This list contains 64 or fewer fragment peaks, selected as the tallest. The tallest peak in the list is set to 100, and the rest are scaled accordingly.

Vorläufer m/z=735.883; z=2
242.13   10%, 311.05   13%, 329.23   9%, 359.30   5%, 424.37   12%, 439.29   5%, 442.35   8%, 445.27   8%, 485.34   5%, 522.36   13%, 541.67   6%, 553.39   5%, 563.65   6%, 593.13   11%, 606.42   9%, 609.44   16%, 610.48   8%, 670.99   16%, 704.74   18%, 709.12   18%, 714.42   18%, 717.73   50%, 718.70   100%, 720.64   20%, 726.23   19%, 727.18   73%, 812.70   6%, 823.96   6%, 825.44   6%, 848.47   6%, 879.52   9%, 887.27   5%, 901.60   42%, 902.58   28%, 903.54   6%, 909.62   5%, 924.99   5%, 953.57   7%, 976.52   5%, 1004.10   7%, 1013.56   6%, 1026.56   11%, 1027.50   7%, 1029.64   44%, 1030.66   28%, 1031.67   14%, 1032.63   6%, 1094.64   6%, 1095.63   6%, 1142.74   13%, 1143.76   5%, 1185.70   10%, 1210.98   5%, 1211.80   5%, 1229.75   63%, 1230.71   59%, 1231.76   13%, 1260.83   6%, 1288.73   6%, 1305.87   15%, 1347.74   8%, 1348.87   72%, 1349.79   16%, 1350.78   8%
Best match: LQSIQYESYIAR [0.99]
Modified residues: none
Molecular formula: C66H103N17O21
Theoretical neutral mass: 1469.7514 Da
Cleavages seen: 7 of 11
Neutral mass: 1469.751 Da
Order not fixed by the main ion series: L1-Q2, Y6-E7, I10-R12
Peak annotations:
242.13   10% <b2>, 311.05   13% <?>, 329.23   9% <b3>, 359.30   5% <y3>, 424.37   12% <b4-H2O>, 439.29   5% <?>, 442.35   8% <b4>, 445.27   8% <?>, 485.34   5% <?>, 522.36   13% <y4>, 541.67   6% <?>, 553.39   5% <b5-NH3>, 563.65   6% <?>, 593.13   11% <?>, 606.42   9% <y10-H2O(2+)>, 609.44   16% <y5>, 610.48   8% <y5 isotope>, 670.99   16% <?>, 704.74   18% <?>, 709.12   18% <?>, 714.42   18% <?>, 717.73   50% <?>, 718.70   100% <?>, 720.64   20% <?>, 726.23   19% <?>, 727.18   73% <parent-H2O(2+)>, 812.70   6% <?>, 823.96   6% <?>, 825.44   6% <?>, 848.47   6% <?>, 879.52   9% <?>, 887.27   5% <?>, 901.60   42% <y7>, 902.58   28% <y7 isotope>, 903.54   6% <?>, 909.62   5% <?>, 924.99   5% <?>, 953.57   7% <?>, 976.52   5% <?>, 1004.10   7% <?>, 1013.56   6% <?>, 1026.56   11% <?>, 1027.50   7% <?>, 1029.64   44% <y8>, 1030.66   28% <y8 isotope>, 1031.67   14% <?>, 1032.63   6% <?>, 1094.64   6% <b9-H2O>, 1095.63   6% <?>, 1142.74   13% <y9>, 1143.76   5% <y9 isotope>, 1185.70   10% <?>, 1210.98   5% <?>, 1211.80   5% <y10-H2O>, 1229.75   63% <y10>, 1230.71   59% <y10 isotope>, 1231.76   13% <?>, 1260.83   6% <?>, 1288.73   6% <?>, 1305.87   15% <?>, 1347.74   8% <?>, 1348.87   72% <?>, 1349.79   16% <?>, 1350.78   8% <?>

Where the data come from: The sample is from Populus tremula x Populus alba. Experimental condition: strain: INRA 717-1B4; material: leaf; extract: chitin bead affinity pull-down, SDS-PAGE gel slice in-gel tryptic digest. Proteolysis was carried out with trypsin. Which instrument? LTQ Orbitrap Velos. Low-resolution MS/MS; allow 0.5 m/z on fragment masses.